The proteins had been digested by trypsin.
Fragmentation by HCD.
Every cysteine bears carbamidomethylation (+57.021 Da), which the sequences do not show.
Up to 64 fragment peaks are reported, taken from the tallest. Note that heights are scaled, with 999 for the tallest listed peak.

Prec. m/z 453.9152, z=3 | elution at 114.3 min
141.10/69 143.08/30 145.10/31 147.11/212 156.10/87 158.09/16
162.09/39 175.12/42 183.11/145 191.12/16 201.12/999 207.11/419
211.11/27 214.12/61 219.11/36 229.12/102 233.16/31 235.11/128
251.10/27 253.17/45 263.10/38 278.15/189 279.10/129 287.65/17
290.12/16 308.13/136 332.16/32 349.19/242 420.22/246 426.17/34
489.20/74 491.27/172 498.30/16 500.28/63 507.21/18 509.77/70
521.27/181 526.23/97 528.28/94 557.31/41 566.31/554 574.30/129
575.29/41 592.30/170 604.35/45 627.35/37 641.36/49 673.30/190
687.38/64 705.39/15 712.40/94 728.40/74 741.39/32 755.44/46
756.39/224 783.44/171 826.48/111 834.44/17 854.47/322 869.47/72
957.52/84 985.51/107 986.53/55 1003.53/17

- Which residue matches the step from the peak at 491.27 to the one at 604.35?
  The gap equals 113.08 and corresponds to leucine or isoleucine (L/I), which has a residue mass of 113.08.

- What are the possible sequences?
  DIIREELAAAMK, probability 99%

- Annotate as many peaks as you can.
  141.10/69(?) 143.08/30(internal-AA) 145.10/31(?) 147.11/212(y1) 156.10/87(?) 158.09/16(?)
162.09/39(?) 175.12/42(?) 183.11/145(?) 191.12/16(?) 201.12/999(a2) 207.11/419(?)
211.11/27(b2-H2O) 214.12/61(internal-AAA) 219.11/36(?) 229.12/102(b2) 233.16/31(?) 235.11/128(?)
251.10/27(?) 253.17/45(?) 263.10/38(?) 278.15/189(y2) 279.10/129(?) 287.65/17(?)
290.12/16(?) 308.13/136(?) 332.16/32(?) 349.19/242(y3) 420.22/246(y4) 426.17/34(?)
489.20/74(?) 491.27/172(y5) 498.30/16(b4) 500.28/63(?) 507.21/18(?) 509.77/70(y9²⁺)
521.27/181(?) 526.23/97(?) 528.28/94(internal-IREE) 557.31/41(y10-H2O²⁺) 566.31/554(y10²⁺) 574.30/129(?)
575.29/41(?) 592.30/170(?) 604.35/45(y6) 627.35/37(b5) 641.36/49(?) 673.30/190(?)
687.38/64(?) 705.39/15(?) 712.40/94(?) 728.40/74(a6) 741.39/32(?) 755.44/46(?)
756.39/224(b6) 783.44/171(?) 826.48/111(?) 834.44/17(?) 854.47/322(?) 869.47/72(b7)
957.52/84(?) 985.51/107(?) 986.53/55(?) 1003.53/17(?)
Probably co-isolated: EVYDFLATASSR, charge 3, m/z 453.56; its peaks: y1 175.12, b4 507.21, y5 521.27, y6 592.30, y7 705.39